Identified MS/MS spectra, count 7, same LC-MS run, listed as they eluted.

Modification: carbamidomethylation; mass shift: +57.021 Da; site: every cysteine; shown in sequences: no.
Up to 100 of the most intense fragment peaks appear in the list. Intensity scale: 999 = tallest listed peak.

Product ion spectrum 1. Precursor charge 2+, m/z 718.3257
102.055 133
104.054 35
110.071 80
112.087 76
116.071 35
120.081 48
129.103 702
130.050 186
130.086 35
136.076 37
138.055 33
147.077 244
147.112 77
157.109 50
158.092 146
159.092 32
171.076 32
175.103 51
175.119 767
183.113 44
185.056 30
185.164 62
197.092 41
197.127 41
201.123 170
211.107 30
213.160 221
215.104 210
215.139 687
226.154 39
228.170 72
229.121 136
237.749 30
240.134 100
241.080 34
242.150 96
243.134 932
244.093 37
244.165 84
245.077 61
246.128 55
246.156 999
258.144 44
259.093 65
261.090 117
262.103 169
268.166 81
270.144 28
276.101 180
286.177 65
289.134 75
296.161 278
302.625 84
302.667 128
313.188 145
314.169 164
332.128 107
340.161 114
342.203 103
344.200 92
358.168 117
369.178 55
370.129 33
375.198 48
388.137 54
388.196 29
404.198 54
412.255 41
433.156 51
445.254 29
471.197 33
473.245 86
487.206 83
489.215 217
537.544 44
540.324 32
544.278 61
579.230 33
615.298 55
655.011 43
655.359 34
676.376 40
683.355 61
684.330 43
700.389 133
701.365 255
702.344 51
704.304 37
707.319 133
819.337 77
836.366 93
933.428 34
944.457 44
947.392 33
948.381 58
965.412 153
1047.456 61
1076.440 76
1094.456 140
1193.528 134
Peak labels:
147.077 → y1 +Q
262.103 → y2 +D
579.230 → y5 +STE
707.319 → y6 +K
836.366 → y7 +E
965.412 → y8 +E
1094.456 → y9 +E
1193.528 → y10 +V
243.134 → b2 +IE
342.203 → b3 +V
944.457 → b8
130.050 → y1-NH3
244.093 → y2-H2O
245.077 → y2-NH3
819.337 → y7-NH3
947.392 → y8-H2O
948.381 → y8-NH3
1076.440 → y9-H2O
215.139 → a2
388.137 → int EEE
433.156 → int STED
487.206 → int EVEE
102.055 → immonium E
Plausible peptides:
1. IEVEEEKSTEDQ (secure)
Precursor mass error: +0.5 ppm; Bonds covered: 9 of 11; Taxon: Echinococcus multilocularis; Observed mass: 1434.637 Da; Termini: one end was not made by the enzyme; Residues the ladder does not order: I1-E2, T9-E10

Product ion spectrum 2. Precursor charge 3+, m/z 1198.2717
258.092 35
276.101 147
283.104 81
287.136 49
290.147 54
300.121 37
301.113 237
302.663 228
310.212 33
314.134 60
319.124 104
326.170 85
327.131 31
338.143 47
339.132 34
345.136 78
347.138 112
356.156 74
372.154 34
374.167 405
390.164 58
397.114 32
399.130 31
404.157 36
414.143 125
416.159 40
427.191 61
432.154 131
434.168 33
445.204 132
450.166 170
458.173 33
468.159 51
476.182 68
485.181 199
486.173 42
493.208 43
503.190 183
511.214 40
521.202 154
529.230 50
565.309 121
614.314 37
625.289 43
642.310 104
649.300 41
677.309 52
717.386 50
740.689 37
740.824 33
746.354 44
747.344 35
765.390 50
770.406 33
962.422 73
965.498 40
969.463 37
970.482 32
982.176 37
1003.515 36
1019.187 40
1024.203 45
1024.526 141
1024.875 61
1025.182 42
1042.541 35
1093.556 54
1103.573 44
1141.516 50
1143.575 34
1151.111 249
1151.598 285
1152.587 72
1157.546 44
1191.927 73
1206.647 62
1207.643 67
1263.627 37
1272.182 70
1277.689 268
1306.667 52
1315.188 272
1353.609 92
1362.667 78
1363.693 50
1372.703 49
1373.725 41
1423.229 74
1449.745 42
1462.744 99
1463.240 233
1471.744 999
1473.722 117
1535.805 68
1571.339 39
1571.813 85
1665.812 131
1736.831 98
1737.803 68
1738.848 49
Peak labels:
290.147 → y2 +DR
565.309 → y4 +FK
765.390 → y6 +AE
965.498 → y8 +TV
1093.556 → y9 +Q
1206.647 → y10 +I
1277.689 → y11 +A
1736.831 → y15
1003.515 → y17²⁺ +LR
1151.111 → y20²⁺ +PVV
1207.643 → y21²⁺ +L
1315.188 → y23²⁺ +SQ
1372.703 → y24²⁺ +D
1423.229 → y25²⁺ +T
1471.744 → y26²⁺ +P
1535.805 → y27²⁺ +K
1571.339 → y28²⁺ +A
319.124 → b4
450.166 → b5 +M
521.202 → b6 +A
649.300 → b7 +K
746.354 → b8 +P
962.422 → b10 +TD
1157.546 → b22²⁺
1306.667 → y23-NH3²⁺
1363.693 → y24-H2O²⁺
1463.240 → y26-NH3²⁺
301.113 → b4-H2O
432.154 → b5-H2O
503.190 → b6-H2O
493.208 → a6
1191.927 → parent-NH3³⁺
258.092 → int PC
276.101 → int SGM
310.212 → int LPV
314.134 → int PTD
347.138 → int SGMA
642.310 → int PTDSQL
Plausible peptides:
1. SSSGMAKPTDSQLPVVLRPCSDAIQTVAEFKDR at M+2 (secure)
Bonds covered: 18 of 32; Taxon: Echinococcus multilocularis; Observed mass: 3591.793 Da (M+2 peak); Residues the ladder does not order: S1-G4, S11-Q12, P14-V16, L17-R18, P19-D22, T26-V27, A28-E29, F30-K31, D32-R33

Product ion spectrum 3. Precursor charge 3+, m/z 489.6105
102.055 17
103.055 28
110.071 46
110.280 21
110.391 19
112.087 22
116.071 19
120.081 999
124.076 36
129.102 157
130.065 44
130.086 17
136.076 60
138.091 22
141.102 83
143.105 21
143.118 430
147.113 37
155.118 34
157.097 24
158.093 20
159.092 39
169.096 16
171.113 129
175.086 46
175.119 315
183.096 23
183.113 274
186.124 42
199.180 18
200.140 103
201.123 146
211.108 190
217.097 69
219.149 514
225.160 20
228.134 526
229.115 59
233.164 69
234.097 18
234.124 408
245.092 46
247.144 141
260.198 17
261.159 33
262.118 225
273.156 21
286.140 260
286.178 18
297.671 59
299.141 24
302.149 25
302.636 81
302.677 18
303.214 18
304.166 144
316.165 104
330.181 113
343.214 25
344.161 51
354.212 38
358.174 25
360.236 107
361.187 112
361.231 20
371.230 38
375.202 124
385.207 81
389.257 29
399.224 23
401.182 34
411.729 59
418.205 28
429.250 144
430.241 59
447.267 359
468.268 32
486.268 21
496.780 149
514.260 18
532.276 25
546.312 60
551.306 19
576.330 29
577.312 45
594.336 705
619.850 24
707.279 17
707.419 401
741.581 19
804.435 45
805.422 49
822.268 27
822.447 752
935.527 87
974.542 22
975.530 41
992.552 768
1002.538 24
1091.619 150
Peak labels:
175.119 → y1 +R
303.214 → y2 +K
360.236 → y3 +G
447.267 → y4 +S
594.336 → y5 +F
297.671 → y5²⁺
707.419 → y6 +I
354.212 → y6²⁺
822.447 → y7 +D
411.729 → y7²⁺
935.527 → y8 +I
468.268 → y8²⁺
992.552 → y9 +G
496.780 → y9²⁺
1091.619 → y10 +V
546.312 → y10²⁺
619.850 → y11²⁺ +F
228.134 → b2 +IN
375.202 → b3 +F
158.093 → y1-NH3
430.241 → y4-NH3
576.330 → y5-H2O
577.312 → y5-NH3
804.435 → y7-H2O
805.422 → y7-NH3
974.542 → y9-H2O
975.530 → y9-NH3
211.108 → b2-NH3
358.174 → b3-NH3
200.140 → a2
129.102 → int VG-CO
143.118 → int GI-CO
157.097 → int VG
171.113 → int GI
186.124 → int GK
219.149 → int FV-CO
233.164 → int IF-CO
234.124 → int NF-CO
247.144 → int FV
261.159 → int IF
262.118 → int NF
273.156 → int SGK
286.140 → int GID
304.166 → int FVG
361.187 → int NFV
385.207 → int VGID
399.224 → int GIDI
418.205 → int NFVG
112.087 → immonium R-NH3
120.081 → immonium F
Plausible peptides:
1. INFVGIDIFSGKR at M+1 (secure)
Bonds covered: 11 of 12; Taxon: Echinococcus multilocularis; Observed mass: 1465.810 Da (M+1 peak); Residues the ladder does not order: I1-N2

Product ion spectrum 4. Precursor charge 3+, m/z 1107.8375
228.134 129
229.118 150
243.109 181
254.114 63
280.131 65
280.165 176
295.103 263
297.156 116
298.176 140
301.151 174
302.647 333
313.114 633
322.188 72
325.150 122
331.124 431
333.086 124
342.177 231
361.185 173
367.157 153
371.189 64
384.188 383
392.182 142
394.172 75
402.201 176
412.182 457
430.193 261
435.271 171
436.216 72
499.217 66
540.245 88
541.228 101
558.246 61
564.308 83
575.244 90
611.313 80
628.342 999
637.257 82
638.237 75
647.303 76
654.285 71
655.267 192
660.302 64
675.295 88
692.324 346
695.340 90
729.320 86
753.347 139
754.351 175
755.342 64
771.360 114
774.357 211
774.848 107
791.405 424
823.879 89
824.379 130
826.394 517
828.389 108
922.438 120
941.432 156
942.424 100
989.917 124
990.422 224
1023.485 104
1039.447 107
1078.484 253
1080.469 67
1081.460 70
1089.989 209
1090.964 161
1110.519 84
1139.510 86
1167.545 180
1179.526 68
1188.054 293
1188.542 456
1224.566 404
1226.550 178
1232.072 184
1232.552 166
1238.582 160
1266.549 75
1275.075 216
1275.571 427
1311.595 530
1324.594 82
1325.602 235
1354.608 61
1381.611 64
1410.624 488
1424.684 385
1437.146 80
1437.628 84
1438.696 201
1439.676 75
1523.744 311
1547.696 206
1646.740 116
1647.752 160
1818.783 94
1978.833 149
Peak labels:
322.188 → y2 +FR
435.271 → y3 +L
564.308 → y4 +E
826.394 → y6 +MM
941.432 → y7 +D
1078.484 → y8 +H
1410.624 → y11 +GQF
1547.696 → y12 +H
774.357 → y12²⁺
1646.740 → y13 +V
823.879 → y13²⁺
1818.783 → y15 +GD
1978.833 → y16 +C
989.917 → y16²⁺
1039.447 → y17²⁺ +V
1089.989 → y18²⁺ +T
1139.510 → y19²⁺ +V
1188.054 → y20²⁺ +P
1275.075 → y22²⁺ +SS
1324.594 → y23²⁺ +V
1381.611 → y24²⁺ +N
331.124 → b3 +ESN
430.193 → b4 +V
558.246 → b5 +Q
771.360 → b7 +NV
1081.460 → y18-NH3²⁺
1179.526 → y20-NH3²⁺
1266.549 → y22-NH3²⁺
1437.146 → y25-NH3²⁺
313.114 → b3-H2O
412.182 → b4-H2O
540.245 → b5-H2O
541.228 → b5-NH3
654.285 → b6-H2O
655.267 → b6-NH3
753.347 → b7-H2O
754.351 → b7-NH3
1224.566 → b12-H2O
402.201 → a4
280.165 → int PVT-H2O
298.176 → int PVT
301.151 → int SNV
333.086 → int CGD
342.177 → int NVQ
371.189 → int VSSP
824.379 → y13²⁺+i
990.422 → y16²⁺+i
1275.571 → y22²⁺+i
1647.752 → y13+i
Plausible peptides:
1. ESNVQNVSSPVTVCGDVHGQFHDMMELFR at M+2 (secure)
Bonds covered: 20 of 28; Taxon: Echinococcus multilocularis; Observed mass: 3320.491 Da (M+2 peak); Residues the ladder does not order: E1-N3, G15-D16, G19-F21, F28-R29

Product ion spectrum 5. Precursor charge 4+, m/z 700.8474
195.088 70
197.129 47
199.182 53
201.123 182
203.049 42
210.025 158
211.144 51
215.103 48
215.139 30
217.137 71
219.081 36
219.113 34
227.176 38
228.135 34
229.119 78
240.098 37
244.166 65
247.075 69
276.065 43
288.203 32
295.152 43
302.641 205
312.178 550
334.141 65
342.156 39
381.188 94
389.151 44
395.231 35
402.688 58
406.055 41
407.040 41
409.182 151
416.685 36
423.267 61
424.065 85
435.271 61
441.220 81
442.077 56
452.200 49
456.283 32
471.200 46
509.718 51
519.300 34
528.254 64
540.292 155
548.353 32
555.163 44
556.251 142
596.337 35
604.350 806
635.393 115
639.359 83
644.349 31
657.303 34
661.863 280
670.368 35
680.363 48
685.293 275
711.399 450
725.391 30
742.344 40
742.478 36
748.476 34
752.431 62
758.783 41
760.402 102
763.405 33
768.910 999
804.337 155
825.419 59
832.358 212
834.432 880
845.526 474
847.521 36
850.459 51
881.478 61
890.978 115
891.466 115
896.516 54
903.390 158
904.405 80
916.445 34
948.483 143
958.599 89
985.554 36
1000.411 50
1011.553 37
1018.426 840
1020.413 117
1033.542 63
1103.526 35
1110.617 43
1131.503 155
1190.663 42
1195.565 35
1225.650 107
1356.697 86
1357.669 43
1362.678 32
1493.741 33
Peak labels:
312.178 → y2 +HR
441.220 → y3 +E
540.292 → y4 +V
639.359 → y5 +V
752.431 → y6 +L
881.478 → y7 +E
519.300 → y8²⁺ +R
604.350 → y10²⁺ +GL
661.863 → y11²⁺ +D
711.399 → y12²⁺ +V
768.910 → y13²⁺ +D
834.432 → y14²⁺ +M
890.978 → y15²⁺ +I
948.483 → y16²⁺ +D
215.103 → b2 +DV
409.182 → b4 +GH
556.251 → b5 +F
685.293 → b6 +E
832.358 → b7 +F
416.685 → b7²⁺
903.390 → b8 +A
452.200 → b8²⁺
1018.426 → b9 +D
509.718 → b9²⁺
1131.503 → b10 +I
295.152 → y2-NH3
1190.663 → y10-NH3
760.402 → y13-NH3²⁺
825.419 → y14-H2O²⁺
334.141 → b6-H2O²⁺
1000.411 → b9-H2O
381.188 → a4
528.254 → a5
657.303 → a6
195.088 → int GH
201.123 → int DI-CO
219.081 → int MD-CO
219.113 → int FA
229.119 → int DI
247.075 → int MD
342.156 → int GHF
471.200 → int GHFE
Plausible peptides:
1. DVGHFEFADIMDVDGLRELVVEHR at M+2 (secure)
Bonds covered: 19 of 23; Taxon: Echinococcus multilocularis; Observed mass: 2799.360 Da (M+2 peak); Residues the ladder does not order: D1-V2, G3-H4, G15-L16, H23-R24

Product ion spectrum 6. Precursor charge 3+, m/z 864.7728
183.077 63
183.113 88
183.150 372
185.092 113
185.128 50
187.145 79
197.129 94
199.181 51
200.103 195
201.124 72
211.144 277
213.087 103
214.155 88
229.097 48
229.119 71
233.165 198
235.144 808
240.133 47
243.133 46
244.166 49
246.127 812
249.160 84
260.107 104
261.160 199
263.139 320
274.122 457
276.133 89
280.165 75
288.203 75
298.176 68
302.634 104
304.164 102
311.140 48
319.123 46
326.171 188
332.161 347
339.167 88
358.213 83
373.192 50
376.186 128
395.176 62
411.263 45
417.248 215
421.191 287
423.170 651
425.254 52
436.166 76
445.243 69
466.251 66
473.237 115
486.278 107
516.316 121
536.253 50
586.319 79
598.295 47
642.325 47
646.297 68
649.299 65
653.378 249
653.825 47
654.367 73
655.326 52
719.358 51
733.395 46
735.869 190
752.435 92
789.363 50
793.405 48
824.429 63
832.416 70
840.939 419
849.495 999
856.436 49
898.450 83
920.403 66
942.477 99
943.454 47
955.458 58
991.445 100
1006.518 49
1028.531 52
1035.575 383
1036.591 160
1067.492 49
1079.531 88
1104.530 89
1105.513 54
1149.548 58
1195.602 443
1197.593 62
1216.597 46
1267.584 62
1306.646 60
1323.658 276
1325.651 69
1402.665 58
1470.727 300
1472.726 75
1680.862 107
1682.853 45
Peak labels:
304.164 → y2 +ER
417.248 → y3 +L
516.316 → y4 +V
653.378 → y5 +H
752.435 → y6 +V
849.495 → y7 +P
425.254 → y7²⁺
1035.575 → y8 +W
1195.602 → y9 +C
598.295 → y9²⁺
1323.658 → y10 +Q
1470.727 → y11 +F
735.869 → y11²⁺
1680.862 → y13 +PI
840.939 → y13²⁺
898.450 → y14²⁺ +D
1028.531 → y16²⁺ +FL
263.139 → b2 +YV
423.170 → b3 +C
536.253 → b4 +I
1306.646 → y10-NH3
653.825 → y10-NH3²⁺
832.416 → y13-NH3²⁺
1079.531 → b17-NH3²⁺
235.144 → a2
395.176 → a3
183.150 → int PI-CO
185.092 → int DP-CO
197.129 → int PV
201.124 → int LD-CO
211.144 → int PI
213.087 → int DP
229.119 → int LD
233.165 → int IF-CO
243.133 → int LE
246.127 → int CI-CO
260.107 → int VC
261.160 → int IF
274.122 → int CI
276.133 → int FQ
326.171 → int LDP
358.213 → int PIF
373.192 → int VCI
376.186 → int FLD
421.191 → int CIF
436.166 → int FQC
473.237 → int FLDP
Plausible peptides:
1. YVCIFLDPIFQCWPVHVLER at M+1 (secure)
Bonds covered: 15 of 19; Taxon: Echinococcus multilocularis; Observed mass: 2591.297 Da (M+1 peak); Residues the ladder does not order: Y1-V2, F5-L6, P8-I9, E19-R20

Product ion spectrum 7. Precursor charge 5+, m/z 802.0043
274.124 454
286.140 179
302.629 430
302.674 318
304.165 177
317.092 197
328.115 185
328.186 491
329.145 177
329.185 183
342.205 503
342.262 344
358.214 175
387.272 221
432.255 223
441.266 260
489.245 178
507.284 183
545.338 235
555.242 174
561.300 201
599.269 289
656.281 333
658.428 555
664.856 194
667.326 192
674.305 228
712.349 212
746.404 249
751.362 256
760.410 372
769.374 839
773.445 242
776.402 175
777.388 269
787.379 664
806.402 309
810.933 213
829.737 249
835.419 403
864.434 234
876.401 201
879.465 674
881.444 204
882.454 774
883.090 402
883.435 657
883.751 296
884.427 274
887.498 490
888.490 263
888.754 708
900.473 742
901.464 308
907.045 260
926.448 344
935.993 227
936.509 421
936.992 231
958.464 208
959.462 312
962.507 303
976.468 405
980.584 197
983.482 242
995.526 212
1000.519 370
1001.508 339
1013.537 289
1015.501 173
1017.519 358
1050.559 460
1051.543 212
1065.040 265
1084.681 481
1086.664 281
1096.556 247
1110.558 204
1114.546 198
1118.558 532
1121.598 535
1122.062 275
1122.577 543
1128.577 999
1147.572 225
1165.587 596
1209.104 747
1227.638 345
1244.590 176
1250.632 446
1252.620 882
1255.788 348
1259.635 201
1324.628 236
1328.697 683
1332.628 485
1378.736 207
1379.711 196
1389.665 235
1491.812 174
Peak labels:
432.255 → y3 +REK
545.338 → y4 +L
658.428 → y5 +I
773.445 → y6 +D
887.498 → y7 +N
1050.559 → y8 +Y
1121.598 → y9 +A
561.300 → y9²⁺
1250.632 → y10 +E
1378.736 → y11 +K
1491.812 → y12 +L
746.404 → y12²⁺
810.933 → y13²⁺ +E
879.465 → y14²⁺ +H
935.993 → y15²⁺ +I
1000.519 → y16²⁺ +E
1065.040 → y17²⁺ +E
1122.062 → y18²⁺ +N
1165.587 → y19²⁺ +S
777.388 → y19³⁺
1209.104 → y20²⁺ +S
806.402 → y20³⁺
1252.620 → y21²⁺ +S
835.419 → y21³⁺
1332.628 → y22²⁺ +C
888.754 → y22³⁺
926.448 → y23³⁺ +I
959.462 → y24³⁺ +V
1259.635 → y32³⁺
329.185 → b4
674.305 → b7 +DET
787.379 → b8 +I
900.473 → b9 +L
1013.537 → b10 +I
1128.577 → b11 +D
1227.638 → b12 +V
555.242 → b6-H2O
656.281 → b7-H2O
769.374 → b8-H2O
882.454 → b9-H2O
995.526 → b10-H2O
1110.558 → b11-H2O
328.186 → int IDV
441.266 → int LIDV
Plausible peptides:
1. GLGTDETILIDVICSSSNEEIHELKEAYNDILREK at M+2 (secure)
Bonds covered: 28 of 34; Taxon: Echinococcus multilocularis; Observed mass: 4004.985 Da (M+2 peak); Residues the ladder does not order: G1-G3, D5-T7, R33-K35

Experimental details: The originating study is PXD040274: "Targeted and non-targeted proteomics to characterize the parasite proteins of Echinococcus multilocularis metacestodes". This sample is of Echinococcus multilocularis origin. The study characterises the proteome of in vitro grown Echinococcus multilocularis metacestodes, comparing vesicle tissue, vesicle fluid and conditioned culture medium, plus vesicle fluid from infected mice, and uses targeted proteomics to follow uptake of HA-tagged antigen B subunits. Recorded for this sample: material: metacestode vesicle tissue; method: nanoLC C18, Q Exactive, data-dependent label-free. Peptides were produced with trypsin as the protease. Fragmented using HCD.